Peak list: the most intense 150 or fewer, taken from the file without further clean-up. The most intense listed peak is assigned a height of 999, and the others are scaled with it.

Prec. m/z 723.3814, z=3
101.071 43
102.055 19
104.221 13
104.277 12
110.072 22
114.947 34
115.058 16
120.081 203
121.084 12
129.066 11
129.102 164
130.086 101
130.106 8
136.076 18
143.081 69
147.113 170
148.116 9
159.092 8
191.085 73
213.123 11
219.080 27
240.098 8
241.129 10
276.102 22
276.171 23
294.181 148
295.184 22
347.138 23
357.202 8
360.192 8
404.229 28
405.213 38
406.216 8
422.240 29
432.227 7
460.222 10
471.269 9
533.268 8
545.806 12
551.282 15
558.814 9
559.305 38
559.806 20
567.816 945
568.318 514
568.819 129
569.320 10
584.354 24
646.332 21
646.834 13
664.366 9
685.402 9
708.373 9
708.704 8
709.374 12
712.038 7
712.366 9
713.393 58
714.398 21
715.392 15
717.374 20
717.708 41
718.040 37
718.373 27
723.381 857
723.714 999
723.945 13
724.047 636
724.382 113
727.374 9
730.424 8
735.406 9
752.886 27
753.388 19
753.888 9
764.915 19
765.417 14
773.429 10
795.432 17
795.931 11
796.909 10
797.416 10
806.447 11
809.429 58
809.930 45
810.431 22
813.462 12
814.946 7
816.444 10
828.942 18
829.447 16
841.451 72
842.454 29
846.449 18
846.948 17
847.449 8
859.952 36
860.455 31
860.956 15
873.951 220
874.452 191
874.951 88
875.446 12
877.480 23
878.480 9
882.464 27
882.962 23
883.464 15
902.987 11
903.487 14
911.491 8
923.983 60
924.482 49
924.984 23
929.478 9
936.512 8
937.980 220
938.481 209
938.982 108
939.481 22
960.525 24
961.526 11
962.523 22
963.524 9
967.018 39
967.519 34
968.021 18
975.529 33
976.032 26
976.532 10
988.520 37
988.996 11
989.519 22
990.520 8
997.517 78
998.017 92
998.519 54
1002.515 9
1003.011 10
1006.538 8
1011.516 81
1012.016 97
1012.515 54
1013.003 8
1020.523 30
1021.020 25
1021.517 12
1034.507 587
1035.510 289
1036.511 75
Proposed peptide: SMGAIVRGFDTRAAALEQFK (high, 99%)
Monoisotopic mass: 2167.1208 Da
Precursor error: +0.7 ppm
Intensity explained: 86%
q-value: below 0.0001
Source protein: NAD(P) transhydrogenase, mitochondrial (NNT, Q13423)
Neutral mass: 2167.122 Da
Residues the ladder does not order: S1-M2, V6-R7, G8-D10, T11-R12
Assignments: 147.11 is y1 | 294.18 is y2 | 422.24 is y3 | 551.28 is y4 | 664.37 is y5 | 735.41 is y6 | 806.45 is y7 | 877.48 is y8 | 567.82 is y10²⁺ | 727.37 is y13²⁺ | 975.53 is y18²⁺ | 219.08 is b2 | 276.10 is b3 | 347.14 is b4 | 460.22 is b5 | 715.39 is b7 | 1034.51 is b10 | 646.33 is b12²⁺ | 717.37 is b14²⁺ | 752.89 is b15²⁺ | 809.43 is b16²⁺ | 873.95 is b17²⁺ | 937.98 is b18²⁺ | 1011.52 is b19²⁺ | 129.10 is y1-H2O | 130.09 is y1-NH3 | 276.17 is y2-H2O | 404.23 is y3-H2O | 405.21 is y3-NH3 | 533.27 is y4-H2O | 558.81 is y10-H2O²⁺ | 559.31 is y10-NH3²⁺ | 796.91 is y14-NH3²⁺ | 846.45 is y15-NH3²⁺ | 902.99 is y16-NH3²⁺ | 967.02 is y18-NH3²⁺ | 1002.52 is b19-H2O²⁺ | 191.09 is a2 | 432.23 is a5 | 717.71 is p-NH3³⁺ | 723.38 is p³⁺ | 129.07 is GA internal | 143.08 is AA internal | 101.07 is imm Q | 102.06 is imm E | 120.08 is imm F | 121.08 is imm F iso1 | 130.11 is y1-H2O iso1 | 148.12 is y1 iso1 | 295.18 is y2 iso1 | 406.22 is y3-NH3 iso1 | 559.81 is y10-NH3²⁺ iso1 | 568.32 is y10²⁺ iso1 | 568.82 is y10²⁺ iso2 | 569.32 is y10²⁺ iso3 | 646.83 is b12²⁺ iso1 | 718.04 is p-NH3³⁺ iso1 | 718.37 is p-NH3³⁺ iso2 | 723.71 is p³⁺ iso1 | 724.05 is p³⁺ iso2 | 724.38 is p³⁺ iso3 | 753.39 is b15²⁺ iso1 | 753.89 is b15²⁺ iso2 | 797.42 is y14-NH3²⁺ iso1 | 809.93 is b16²⁺ iso1 | 810.43 is b16²⁺ iso2 | 846.95 is y15-NH3²⁺ iso1 | 847.45 is y15-NH3²⁺ iso2 | 874.45 is b17²⁺ iso1 | 874.95 is b17²⁺ iso2 | 875.45 is b17²⁺ iso3 | 878.48 is y8 iso1 | 903.49 is y16-NH3²⁺ iso1 | 938.48 is b18²⁺ iso1 | 938.98 is b18²⁺ iso2 | 939.48 is b18²⁺ iso3 | 967.52 is y18-NH3²⁺ iso1 | 968.02 is y18-NH3²⁺ iso2 | 976.03 is y18²⁺ iso1 | 976.53 is y18²⁺ iso2 | 1003.01 is b19-H2O²⁺ iso1 | 1012.02 is b19²⁺ iso1 | 1012.52 is b19²⁺ iso2 | 1035.51 is b10 iso1 | 1036.51 is b10 iso2

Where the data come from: The sample comes from Homo sapiens. Experimental condition: material: brain; extract: sarkosyl-insoluble fraction; clinical group: Parkinson's disease; method: label-free LC-MS/MS, Q Exactive Plus. Peptides were generated by digestion with trypsin. The data were collected using HCD fragmentation.